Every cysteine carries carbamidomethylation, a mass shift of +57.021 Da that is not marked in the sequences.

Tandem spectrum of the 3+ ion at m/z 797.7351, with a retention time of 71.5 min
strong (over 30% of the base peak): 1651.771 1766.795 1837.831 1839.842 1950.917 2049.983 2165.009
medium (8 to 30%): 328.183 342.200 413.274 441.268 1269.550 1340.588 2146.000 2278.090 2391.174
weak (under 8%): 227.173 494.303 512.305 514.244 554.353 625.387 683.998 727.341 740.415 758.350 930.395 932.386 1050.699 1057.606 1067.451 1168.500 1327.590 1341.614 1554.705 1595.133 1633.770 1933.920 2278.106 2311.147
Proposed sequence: ILDVLADPTIATTHGDYTTMSR
Estimated confidence: 0.99
PTMs: none
Chemical formula: C103H167N27O36S
Theoretical neutral mass: 2390.1788 Da
Explained intensity: 84%
Backbone bonds with an ion: 15 of 21
Observed mass: 2390.183 Da
Marked peaks: 1651.77 y15 | 2165.01 y20 | 1837.83 y17 | 1950.92 y18 | 1766.80 y16 | 2049.98 y19 | 441.27 b4 | 342.20 b3 | 2391.17 precursor | 1340.59 y12 | 413.27 a4 | 328.18 internal LDV | 1269.55 y11 | 625.39 b6 | 930.40 y8 | 1633.77 y15-18 | 1168.50 y10 | 1067.45 y9 | 554.35 b5 | 740.42 b7 | 758.35 y6 | 2278.11 y21 | 1554.71 y14 | 727.34 y13^2+ | 684.00 y19^3+ | 227.17 b2

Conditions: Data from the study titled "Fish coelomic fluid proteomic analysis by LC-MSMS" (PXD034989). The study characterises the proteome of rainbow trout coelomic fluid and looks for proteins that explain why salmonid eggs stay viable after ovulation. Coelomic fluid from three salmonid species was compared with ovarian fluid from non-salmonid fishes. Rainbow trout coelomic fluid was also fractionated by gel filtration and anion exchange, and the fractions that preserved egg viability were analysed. The peptides come from proteins digested with trypsin. Instrument of acquisition: timsTOF Pro.